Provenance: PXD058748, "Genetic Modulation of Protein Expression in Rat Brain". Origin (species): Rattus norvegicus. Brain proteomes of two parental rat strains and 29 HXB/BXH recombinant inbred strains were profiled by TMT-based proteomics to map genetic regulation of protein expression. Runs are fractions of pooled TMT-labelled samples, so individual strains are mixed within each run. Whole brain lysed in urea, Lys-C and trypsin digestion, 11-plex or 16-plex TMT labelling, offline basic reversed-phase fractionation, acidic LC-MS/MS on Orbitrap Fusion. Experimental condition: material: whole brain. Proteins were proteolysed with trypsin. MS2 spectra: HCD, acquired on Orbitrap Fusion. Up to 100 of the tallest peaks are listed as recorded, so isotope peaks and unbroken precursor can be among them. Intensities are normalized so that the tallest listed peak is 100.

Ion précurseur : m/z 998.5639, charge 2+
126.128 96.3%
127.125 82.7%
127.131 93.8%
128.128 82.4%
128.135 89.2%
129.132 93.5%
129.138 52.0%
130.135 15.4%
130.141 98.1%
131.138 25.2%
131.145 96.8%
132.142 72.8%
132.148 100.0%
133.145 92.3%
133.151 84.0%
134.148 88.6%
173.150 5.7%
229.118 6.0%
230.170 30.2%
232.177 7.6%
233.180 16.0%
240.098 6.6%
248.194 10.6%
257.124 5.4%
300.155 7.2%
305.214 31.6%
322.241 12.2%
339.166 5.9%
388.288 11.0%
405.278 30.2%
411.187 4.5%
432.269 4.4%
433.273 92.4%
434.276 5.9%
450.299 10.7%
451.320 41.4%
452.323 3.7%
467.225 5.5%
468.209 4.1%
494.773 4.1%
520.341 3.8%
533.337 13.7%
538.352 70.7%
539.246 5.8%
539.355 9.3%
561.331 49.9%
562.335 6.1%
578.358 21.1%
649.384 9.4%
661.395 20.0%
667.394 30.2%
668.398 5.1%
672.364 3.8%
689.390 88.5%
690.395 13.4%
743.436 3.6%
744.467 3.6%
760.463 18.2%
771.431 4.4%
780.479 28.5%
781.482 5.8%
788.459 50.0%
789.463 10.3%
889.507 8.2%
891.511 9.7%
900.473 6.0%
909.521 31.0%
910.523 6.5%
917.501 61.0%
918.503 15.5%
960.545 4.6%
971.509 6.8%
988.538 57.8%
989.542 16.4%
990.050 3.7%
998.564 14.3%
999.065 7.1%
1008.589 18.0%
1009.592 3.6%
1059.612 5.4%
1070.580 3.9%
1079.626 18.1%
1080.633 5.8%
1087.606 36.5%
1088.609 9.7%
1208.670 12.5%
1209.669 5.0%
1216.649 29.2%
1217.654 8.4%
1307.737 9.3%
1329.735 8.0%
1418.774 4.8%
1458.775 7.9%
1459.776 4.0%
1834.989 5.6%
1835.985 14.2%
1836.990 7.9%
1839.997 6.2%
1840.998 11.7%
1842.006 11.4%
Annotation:
ion	m/z
tag reporter	126.128
tag reporter	127.125
tag reporter	127.131
tag reporter	128.128
tag reporter	128.135
tag reporter	129.132
tag reporter	129.138
tag reporter	130.135
tag reporter	130.141
tag reporter	131.138
tag reporter	131.145
tag reporter	132.142
tag reporter	132.148
tag reporter	133.145
tag reporter	133.151
tag reporter	134.148
int(VE)	229.118
int(QQ)	257.124
int(VEA)	300.155
cleaved tag	305.214
a1+	405.278
b1+	433.273
b1+ 13C	434.276
y1+	451.320
y1+ 13C	452.323
y2-H2O+	520.341
a2+	533.337
y2+	538.352
y2+ 13C	539.355
b2+	561.331
b2+ 13C	562.335
y3-H2O+	649.384
a3+	661.395
y3+	667.394
y3+ 13C	668.398
b3-NH3+	672.364
b3+	689.390
b3+ 13C	690.395
a4+	760.463
b4-NH3+	771.431
y4+	780.479
y4+ 13C	781.482
b4+	788.459
b4+ 13C	789.463
a5+	889.507
y5-H2O+	891.511
b5-NH3+	900.473
y5+	909.521
y5+ 13C	910.523
b5+	917.501
b5+ 13C	918.503
a6+	960.545
b6-NH3+	971.509
b6+	988.538
b6+ 13C	989.542
parent++	998.564
parent++ 13C	999.065
y6+	1008.589
y6+ 13C	1009.592
a7+	1059.612
b7-NH3+	1070.580
y7+	1079.626
y7+ 13C	1080.633
b7+	1087.606
b7+ 13C	1088.609
y8+	1208.670
y8+ 13C	1209.669
b8+	1216.649
b8+ 13C	1217.654
y9+	1307.737
b9+	1329.735
y10-NH3+	1418.774
b10+	1458.775
b10+ 13C	1459.776
Shortlist:
1) (+304.21)-QQQVEAVELESK(+304.21) (firm)
Modifications: a TMTpro tag on the N-terminus and a TMTpro tag on K12
Species: Rattus norvegicus